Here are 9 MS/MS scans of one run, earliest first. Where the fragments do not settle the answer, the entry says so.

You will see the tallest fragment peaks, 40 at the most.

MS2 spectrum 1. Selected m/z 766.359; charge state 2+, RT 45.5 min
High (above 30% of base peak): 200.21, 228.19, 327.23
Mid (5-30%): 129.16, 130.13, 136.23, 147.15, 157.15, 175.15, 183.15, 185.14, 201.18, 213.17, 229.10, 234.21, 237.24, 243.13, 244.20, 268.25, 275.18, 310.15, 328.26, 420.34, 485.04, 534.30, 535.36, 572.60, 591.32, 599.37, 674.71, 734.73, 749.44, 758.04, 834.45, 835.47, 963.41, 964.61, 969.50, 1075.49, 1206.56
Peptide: NLVNQEGNENWSK
Reliability: almost certain
Elemental formula: C64H98N20O24; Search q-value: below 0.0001; Observed mass: 1530.703 Da; Order taken from the database: N1-L2, N4-Q5, G7-E9
Peak labels:
- 147.15: y1 +K
- 234.21: y2 +S
- 420.34: y3 +W
- 534.30: y4 +N
- 834.45: y7 +GNE
- 963.41: y8 +E
- 228.19: b2 +NL
- 327.23: b3 +V
- 129.16: y1-H2O
- 310.15: b3-NH3
- 200.21: a2

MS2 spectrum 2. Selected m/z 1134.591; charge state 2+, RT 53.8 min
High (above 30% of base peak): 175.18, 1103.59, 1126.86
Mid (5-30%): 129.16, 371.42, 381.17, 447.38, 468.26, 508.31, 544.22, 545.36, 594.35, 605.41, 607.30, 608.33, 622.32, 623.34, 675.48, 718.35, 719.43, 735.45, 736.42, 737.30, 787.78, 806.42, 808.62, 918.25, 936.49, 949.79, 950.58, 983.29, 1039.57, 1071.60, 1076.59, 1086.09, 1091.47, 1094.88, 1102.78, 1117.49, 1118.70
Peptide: KLENHLAEM(+15.99)VTQANEQLKR
Reliability: more likely than not
Also possible: KLENHLSEMVTQANEQLKR [less likely]
Another sequence also explains some of the peaks.
Observed mass: 2267.167 Da
Peak labels, taking the likeliest candidate:
- 175.18: y1 +R
- 949.79: y16(2+)
- 371.42: b3 +KLE
- 622.32: b5 +NH
- 735.45: b6 +L
- 806.42: b7 +A
- 468.26: b4-NH3
- 605.41: b5-NH3
- 718.35: b6-NH3
- 594.35: a5
- 544.22: y9(2+) or y4

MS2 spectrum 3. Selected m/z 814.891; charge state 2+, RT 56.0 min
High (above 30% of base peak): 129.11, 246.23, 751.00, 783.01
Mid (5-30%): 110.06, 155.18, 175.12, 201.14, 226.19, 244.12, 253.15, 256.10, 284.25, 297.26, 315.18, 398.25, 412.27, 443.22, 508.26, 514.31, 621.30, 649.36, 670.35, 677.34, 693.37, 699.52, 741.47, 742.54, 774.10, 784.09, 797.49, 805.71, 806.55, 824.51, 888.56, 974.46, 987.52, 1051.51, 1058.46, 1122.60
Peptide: KANEAYM(+15.99)ALIM(+15.99)DAR
Reliability: almost certain
Elemental formula: C68H113N19O23S2; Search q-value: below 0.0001; Observed mass: 1627.767 Da; Order taken from the database: A2-E4, A8-L9, M11-D12
Peak labels:
- 175.12: y1 +R
- 246.23: y2 +A
- 508.26: y4 +M(+15.99)D
- 621.30: y5 +I
- 751.00: y13(2+)
- 443.22: b4
- 514.31: b5 +A
- 677.34: b6 +Y
- 824.51: b7 +M(+15.99)
- 297.26: b3-NH3
- 649.36: a6

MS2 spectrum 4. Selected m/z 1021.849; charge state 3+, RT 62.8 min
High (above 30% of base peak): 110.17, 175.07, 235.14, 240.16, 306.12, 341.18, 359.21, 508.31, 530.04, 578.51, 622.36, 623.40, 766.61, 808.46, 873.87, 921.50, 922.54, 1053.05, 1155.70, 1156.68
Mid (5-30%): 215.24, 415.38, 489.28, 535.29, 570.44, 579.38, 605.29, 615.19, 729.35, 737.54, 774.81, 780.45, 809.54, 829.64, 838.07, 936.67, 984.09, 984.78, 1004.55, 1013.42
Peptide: GSLTC(+57.02)NLTIHGVQGHVAYPHLADNPVHR
Reliability: highly likely
Elemental formula: C133H207N43O39S; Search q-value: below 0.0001; Observed mass: 3062.525 Da; Order taken from the database: G1-T4, C5-H10, G11-V16, P25-H27
Peak labels:
- 175.07: y1 +R
- 508.31: y4 +PVH
- 622.36: y5 +N
- 737.54: y6 +D
- 808.46: y7 +A
- 921.50: y8 +L
- 530.04: y9(2+) +H
- 1155.70: y10 +P
- 578.51: y10(2+)
- 984.09: y18(2+)
- 359.21: b4
- 838.07: b16(2+)
- 873.87: b17(2+) +A
- 240.16: b3-H2O
- 341.18: b4-H2O
- 615.19: b6-H2O
- 729.35: b7-NH3
- 605.29: y5-NH3 or a6
- 110.17: imm(H)
- 623.40: y5 iso1
- 809.54: y7 iso1

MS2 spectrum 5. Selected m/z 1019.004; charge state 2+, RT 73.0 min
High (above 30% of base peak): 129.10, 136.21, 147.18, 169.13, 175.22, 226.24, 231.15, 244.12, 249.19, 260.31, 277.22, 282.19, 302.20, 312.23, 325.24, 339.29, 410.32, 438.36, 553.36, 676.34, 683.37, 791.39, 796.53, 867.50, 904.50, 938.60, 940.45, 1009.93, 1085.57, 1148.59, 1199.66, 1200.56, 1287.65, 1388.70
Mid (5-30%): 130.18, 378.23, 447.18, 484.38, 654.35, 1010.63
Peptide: LYTEAATSDFAALAQTAHR
Reliability: almost certain
Elemental formula: C89H137N25O30; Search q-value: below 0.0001; Observed mass: 2035.993 Da; Order taken from the database: L1-Y2, E4-A6, A14-Q15, T16-A17
Peak labels:
- 175.22: y1 +R
- 312.23: y2 +H
- 484.38: y4 +TA
- 683.37: y6 +AQ
- 796.53: y7 +L
- 867.50: y8 +A
- 938.60: y9 +A
- 1085.57: y10 +F
- 1200.56: y11 +D
- 1287.65: y12 +S
- 1388.70: y13 +T
- 277.22: b2 +LY
- 378.23: b3 +T
- 249.19: a2
- 1009.93: precursor-H2O(2+)
- 136.21: imm(Y)

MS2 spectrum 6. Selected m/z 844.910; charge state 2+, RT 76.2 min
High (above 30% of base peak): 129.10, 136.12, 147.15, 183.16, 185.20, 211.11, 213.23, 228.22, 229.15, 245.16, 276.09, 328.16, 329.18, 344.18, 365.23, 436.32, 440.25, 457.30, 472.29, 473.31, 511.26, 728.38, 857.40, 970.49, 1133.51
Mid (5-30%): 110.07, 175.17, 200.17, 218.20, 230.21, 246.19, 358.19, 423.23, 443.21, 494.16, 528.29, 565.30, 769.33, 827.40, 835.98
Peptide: LNNDVYLEYEAFAK
Reliability: almost certain
Elemental formula: C78H113N17O25; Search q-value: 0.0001; Observed mass: 1687.805 Da; Order taken from the database: L1-N2, N3-D4
Peak labels:
- 147.15: y1 +K
- 218.20: y2 +A
- 365.23: y3 +F
- 436.32: y4 +A
- 565.30: y5 +E
- 728.38: y6 +Y
- 857.40: y7 +E
- 970.49: y8 +L
- 1133.51: y9 +Y
- 228.22: b2 +LN
- 457.30: b4 +ND
- 129.10: y1-H2O
- 211.11: b2-NH3
- 440.25: b4-NH3
- 528.29: a5
- 200.17: a2 or y2-H2O
- 835.98: precursor-H2O(2+)
- 136.12: imm(Y)

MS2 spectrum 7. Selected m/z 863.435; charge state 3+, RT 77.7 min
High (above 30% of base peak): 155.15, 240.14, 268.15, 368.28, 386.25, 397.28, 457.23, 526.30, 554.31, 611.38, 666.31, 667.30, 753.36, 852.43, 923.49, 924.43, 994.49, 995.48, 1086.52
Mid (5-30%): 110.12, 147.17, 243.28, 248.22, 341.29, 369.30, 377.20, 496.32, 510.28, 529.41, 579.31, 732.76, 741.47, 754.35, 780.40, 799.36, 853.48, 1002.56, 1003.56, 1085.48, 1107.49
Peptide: TFHAPLIM(+15.99)GTPGLELAAVSSSDETK
Reliability: almost certain
Elemental formula: C113H182N28O39S; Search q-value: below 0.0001; Observed mass: 2587.283 Da; Order taken from the database: T1-H3, M8-T10, P11-E14, S21-D22
Peak labels:
- 147.17: y1 +K
- 248.22: y2 +T
- 377.20: y3 +E
- 579.31: y5 +SD
- 666.31: y6 +S
- 753.36: y7 +S
- 852.43: y8 +V
- 923.49: y9 +A
- 994.49: y10 +A
- 1107.49: y11 +L
- 386.25: b3 +TFH
- 457.23: b4 +A
- 554.31: b5 +P
- 667.30: b6 +L
- 780.40: b7 +I
- 1085.48: b10 +M(+15.99)GT
- 741.47: b14(2+)
- 611.38: b12-H2O(2+)
- 526.30: a5
- 110.12: imm(H)
- 754.35: y7 iso1
- 853.48: y8 iso1
- 924.43: y9 iso1
- 995.48: y10 iso1

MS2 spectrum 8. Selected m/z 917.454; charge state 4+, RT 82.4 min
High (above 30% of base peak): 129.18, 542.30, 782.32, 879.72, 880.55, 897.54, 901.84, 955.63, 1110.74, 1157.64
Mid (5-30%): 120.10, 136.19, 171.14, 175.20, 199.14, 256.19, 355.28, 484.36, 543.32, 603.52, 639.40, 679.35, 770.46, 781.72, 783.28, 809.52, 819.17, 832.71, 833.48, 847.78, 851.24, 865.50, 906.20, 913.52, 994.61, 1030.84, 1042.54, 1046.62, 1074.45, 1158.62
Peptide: RVVEGTQFEC(+57.02)LKDTFVGPTLIAYSM(+15.99)EHPGAAAR
Reliability: almost certain
Elemental formula: C161H252N44O50S2; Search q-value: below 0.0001; Observed mass: 3665.787 Da; Order taken from the database: R1-V2, G5-Q7, F8-E9, C10-K12, P18-A22, S24-E26, P28-A32
Peak labels:
- 175.20: y1 +R
- 542.30: y6
- 679.35: y7 +H
- 1042.54: y10 +SM(+15.99)E
- 603.52: y11(2+) +Y
- 851.24: y16(2+)
- 879.72: y17(2+) +G
- 1110.74: y21(2+)
- 256.19: b2 +RV
- 355.28: b3 +V
- 484.36: b4 +E
- 770.46: b7 +GTQ
- 1046.62: b9 +FE
- 782.32: b13(2+)
- 832.71: b14(2+) +T
- 906.20: b15(2+) +F
- 129.18: a1
- 955.63: b16(2+) or y9
- 120.10: imm(F)
- 136.19: imm(Y)
- 543.32: y6 iso1

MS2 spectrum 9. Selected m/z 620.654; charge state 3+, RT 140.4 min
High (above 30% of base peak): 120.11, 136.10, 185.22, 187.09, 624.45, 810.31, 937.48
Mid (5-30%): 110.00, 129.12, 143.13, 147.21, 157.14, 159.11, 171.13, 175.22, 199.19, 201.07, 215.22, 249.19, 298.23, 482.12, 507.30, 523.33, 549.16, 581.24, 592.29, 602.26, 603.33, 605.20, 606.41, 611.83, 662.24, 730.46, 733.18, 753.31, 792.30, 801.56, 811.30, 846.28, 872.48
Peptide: APAEIVLDAGIGETFNSR
Reliability: almost certain
Elemental formula: C81H130N22O28; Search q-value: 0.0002; Observed mass: 1858.940 Da; Order taken from the database: A1-P2, A3-E4, I5-V6, L7-G10, F15-S17
Peak labels:
- 175.22: y1 +R
- 523.33: y4 +FNS
- 624.45: y5 +T
- 753.31: y6 +E
- 810.31: y7 +G
- 846.28: y16(2+)
- 185.22: b4(2+)
- 581.24: b6 +IV
- 937.48: b10
- 157.14: y1-H2O
- 120.11: imm(F)
- 811.30: y7 iso1

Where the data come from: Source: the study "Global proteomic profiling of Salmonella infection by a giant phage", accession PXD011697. Sample conditions: organism: Salmonella enterica serovar Typhimurium; material: cells; medium: M9CA medium with glucose. Cleaved with trypsin. Instrument | Orbitrap Fusion Lumos. Fragment m/z values are accurate only to about 0.5.